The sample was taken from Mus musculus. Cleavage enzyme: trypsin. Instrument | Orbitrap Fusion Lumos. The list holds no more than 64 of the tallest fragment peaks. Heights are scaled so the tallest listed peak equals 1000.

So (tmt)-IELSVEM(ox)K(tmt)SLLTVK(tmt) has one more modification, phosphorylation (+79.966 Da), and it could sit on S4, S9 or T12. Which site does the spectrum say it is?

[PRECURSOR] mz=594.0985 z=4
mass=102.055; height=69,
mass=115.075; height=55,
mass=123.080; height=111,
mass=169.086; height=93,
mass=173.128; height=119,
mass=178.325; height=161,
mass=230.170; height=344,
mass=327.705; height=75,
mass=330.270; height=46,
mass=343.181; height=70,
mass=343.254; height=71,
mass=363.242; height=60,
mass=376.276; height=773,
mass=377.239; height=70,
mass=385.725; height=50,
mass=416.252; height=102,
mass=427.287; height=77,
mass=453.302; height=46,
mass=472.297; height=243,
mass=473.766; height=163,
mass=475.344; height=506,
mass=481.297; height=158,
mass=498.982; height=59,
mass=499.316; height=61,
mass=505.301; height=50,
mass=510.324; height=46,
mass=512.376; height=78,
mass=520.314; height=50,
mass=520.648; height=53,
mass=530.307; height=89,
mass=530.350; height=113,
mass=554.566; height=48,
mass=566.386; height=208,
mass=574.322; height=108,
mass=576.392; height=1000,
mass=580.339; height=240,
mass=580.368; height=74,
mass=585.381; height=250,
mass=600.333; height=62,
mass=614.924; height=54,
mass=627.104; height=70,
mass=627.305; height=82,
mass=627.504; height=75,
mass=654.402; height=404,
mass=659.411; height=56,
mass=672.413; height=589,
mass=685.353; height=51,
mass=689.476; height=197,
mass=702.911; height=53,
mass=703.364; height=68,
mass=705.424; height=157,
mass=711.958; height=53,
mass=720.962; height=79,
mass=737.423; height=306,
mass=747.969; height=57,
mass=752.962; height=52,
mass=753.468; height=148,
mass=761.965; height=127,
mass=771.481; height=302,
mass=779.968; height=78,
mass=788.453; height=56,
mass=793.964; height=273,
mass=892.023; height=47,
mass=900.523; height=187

The site turns out to be S9: (tmt)-IELSVEM(ox)K(tmt)S(ph)LLTVK(tmt). For y3 at 576.392 and y4 at 689.476, S9 gives a match and placement on T12 gives none. b4 at 672.413, b5 at 771.481 and b6 at 900.523: consistent with S9, not with S4.

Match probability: 99%
Ions assigned: immonium E at 102.055; cleaved tag at 230.170; b1 at 343.254; y1 at 376.276; b2 at 472.297; y2 at 475.344; M(ox)K(tmt) internal at 505.301; y3 at 576.392; b3 at 585.381; y7-H3PO4^2 at 614.924; b4-H2O at 654.402; b4 at 672.413; y4 at 689.476; b8^2 at 702.911; y8^2 at 737.423; y9-H3PO4^2 at 752.962; b5-H2O at 753.468; b5 at 771.481; b10-H3PO4^2 at 793.964; b6 at 900.523